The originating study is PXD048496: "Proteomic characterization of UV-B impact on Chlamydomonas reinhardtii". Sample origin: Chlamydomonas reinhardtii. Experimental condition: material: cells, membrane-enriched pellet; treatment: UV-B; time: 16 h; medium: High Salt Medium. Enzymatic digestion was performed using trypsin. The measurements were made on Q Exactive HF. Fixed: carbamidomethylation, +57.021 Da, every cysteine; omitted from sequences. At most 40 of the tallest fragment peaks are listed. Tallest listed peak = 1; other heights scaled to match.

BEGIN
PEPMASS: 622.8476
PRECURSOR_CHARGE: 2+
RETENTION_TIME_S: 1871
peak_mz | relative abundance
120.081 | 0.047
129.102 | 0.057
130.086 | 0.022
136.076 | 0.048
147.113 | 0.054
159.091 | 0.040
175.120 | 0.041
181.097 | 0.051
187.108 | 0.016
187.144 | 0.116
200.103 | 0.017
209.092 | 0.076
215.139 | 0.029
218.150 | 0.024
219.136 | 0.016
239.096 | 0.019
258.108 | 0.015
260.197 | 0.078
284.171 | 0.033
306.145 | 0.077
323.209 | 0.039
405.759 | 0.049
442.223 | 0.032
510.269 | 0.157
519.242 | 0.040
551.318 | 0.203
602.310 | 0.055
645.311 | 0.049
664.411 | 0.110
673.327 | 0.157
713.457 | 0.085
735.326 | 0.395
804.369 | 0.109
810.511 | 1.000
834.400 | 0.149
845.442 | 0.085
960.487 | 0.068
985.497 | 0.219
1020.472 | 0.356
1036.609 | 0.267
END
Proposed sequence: (pyro)-QPPEPPKLDIK
Match confidence: very high, 99%
Competing matches: none
PTMs: cyclisation to pyroglutamate on the N-terminus
Calculated monoisotopic mass: 1243.6812 Da
Precursor mass error: -0.5 ppm
Explained intensity: 51%
Bonds covered: 6 of 10
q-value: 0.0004
Neutral mass: 1243.681 Da
Residues the ladder does not order: Q1-P2, P6-D9
Identified fragments: y7 810.51; y9 1036.61; b9 985.50; PPKLD internal 551.32; y6 713.46; y2 260.20; b3 306.15; b2 209.09; y1-H2O 129.10; y1 147.11; a2 181.10; y7^2+ 405.76; PPK internal 323.21; y1-NH3 130.09